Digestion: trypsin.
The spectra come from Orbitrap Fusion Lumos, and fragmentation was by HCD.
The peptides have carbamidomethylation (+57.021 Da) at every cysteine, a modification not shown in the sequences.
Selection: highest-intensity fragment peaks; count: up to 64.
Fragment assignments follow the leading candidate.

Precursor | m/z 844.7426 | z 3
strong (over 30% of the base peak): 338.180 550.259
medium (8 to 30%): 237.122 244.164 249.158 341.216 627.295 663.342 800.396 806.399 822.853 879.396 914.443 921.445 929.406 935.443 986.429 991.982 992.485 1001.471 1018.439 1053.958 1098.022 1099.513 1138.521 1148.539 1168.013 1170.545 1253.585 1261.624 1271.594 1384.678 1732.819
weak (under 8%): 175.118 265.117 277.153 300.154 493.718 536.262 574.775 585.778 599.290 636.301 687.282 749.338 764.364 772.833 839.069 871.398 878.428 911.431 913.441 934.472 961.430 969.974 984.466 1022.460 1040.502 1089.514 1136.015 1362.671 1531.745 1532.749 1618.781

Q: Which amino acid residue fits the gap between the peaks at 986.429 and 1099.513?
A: The match is leucine or isoleucine (L/I): gap 113.084, residue mass 113.084.

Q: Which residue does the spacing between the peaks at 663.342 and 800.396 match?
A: gap=137.054; residue=histidine (H); residue mass=137.059

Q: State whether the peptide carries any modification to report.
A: Nope.

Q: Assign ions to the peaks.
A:
175.118,y1 +R
338.180,y2 +Y
550.259,y4 +PD
663.342,y5 +I
800.396,y6 +H
914.443,y7 +N
1001.471,y8 +S
1148.539,y9 +F
574.775,y9^2
1261.624,y10 +L
1362.671,y11 +T
806.399,y20^3
687.282,b5
929.406,b7 +IE
986.429,b8 +G
493.718,b8^2
1099.513,b9 +L
1170.545,b10 +A
585.778,b10^2
1271.594,b11 +T
636.301,b11^2
1384.678,b12 +L
1531.745,b13 +F
1618.781,b14 +S
1732.819,b15 +N
935.443,b16^2 +H
991.982,b17^2 +I
1040.502,b18^2 +P
1098.022,b19^2 +D
1253.585,b11-H2O
627.295,b11-H2O^2
1089.514,b19-NH3^2
839.069,parent-NH3^3
300.154,internal IEG
992.485,b17^2+i
1532.749,b13+i

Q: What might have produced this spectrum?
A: DWRNDIEGLATLFSNHIPDYR
How sure: secure, 99%